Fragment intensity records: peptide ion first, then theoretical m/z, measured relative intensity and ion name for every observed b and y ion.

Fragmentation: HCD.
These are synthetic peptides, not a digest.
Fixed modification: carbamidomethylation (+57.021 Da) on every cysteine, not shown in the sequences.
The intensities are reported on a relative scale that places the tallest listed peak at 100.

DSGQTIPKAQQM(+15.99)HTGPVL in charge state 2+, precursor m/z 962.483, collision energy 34
#1 203.0663	33 b2
#2 328.2231	30 y3
#3 385.2445	13 y4
#4 388.1463	49 b4
#5 486.2922	13 y5
#6 489.1940	100 b5
#7 602.2780	21 b6
#8 623.3511	31 y6
#9 661.8479	30 y12^2
#10 770.3865	11 y7
#11 898.4629	25 b9
#12 1026.5037	8 y9
#13 1026.5215	8 b10
#14 1097.5408	14 y10
#15 1322.6885	48 y12

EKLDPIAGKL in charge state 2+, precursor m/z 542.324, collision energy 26
#1 132.1019	11 y1
#2 258.1448	8 b2
#3 260.1969	7 y2
#4 317.2183	18 y3
#5 371.2289	19 b3
#6 388.2554	21 y4
#7 476.7767	14 b9^2
#8 477.8028	20 y9^2
#9 486.2558	44 b4
#10 598.3923	100 y6
#11 696.3926	14 b6
#12 713.4192	37 y7
#13 767.4298	16 b7
#14 824.4512	13 b8
#15 826.5033	71 y8

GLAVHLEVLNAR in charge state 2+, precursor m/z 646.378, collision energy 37
#1 171.1128	47 b2
#2 175.1190	26 y1
#3 242.1499	57 b3
#4 246.1561	5 y2
#5 341.2183	3 b4
#6 360.1990	6 y3
#7 473.2831	12 y4
#8 476.2722	36 y8^2
#9 478.2773	13 b5
#10 523.8033	1 b10^2
#11 525.8063	3 y9^2
#12 561.3250	2 y10^2
#13 572.3515	30 y5
#14 591.3613	5 b6
#15 701.3940	81 y6
#16 720.4039	5 b7
#17 814.4781	100 y7
#18 819.4723	3 b8
#19 951.5370	73 y8
#20 1046.5994	2 b10
#21 1050.6055	12 y9
#22 1121.6426	6 y10

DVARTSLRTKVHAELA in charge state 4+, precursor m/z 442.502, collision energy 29
#1 203.1390	3 y2
#2 215.1026	3 b2
#3 384.2242	1 y7^2
#4 408.9068	1 y11^3
#5 450.2565	2 b8^2
#6 455.5967	4 b12^3
#7 479.2758	14 b13^3
#8 518.3021	7 y14^3
#9 522.2900	100 b14^3
#10 543.2885	1 b5
#11 551.3250	16 y15^3
#12 559.9847	83 b15^3
#13 614.3621	2 b11^2
#14 682.8915	4 b12^2
#15 718.4100	1 b13^2
#16 782.9313	5 b14^2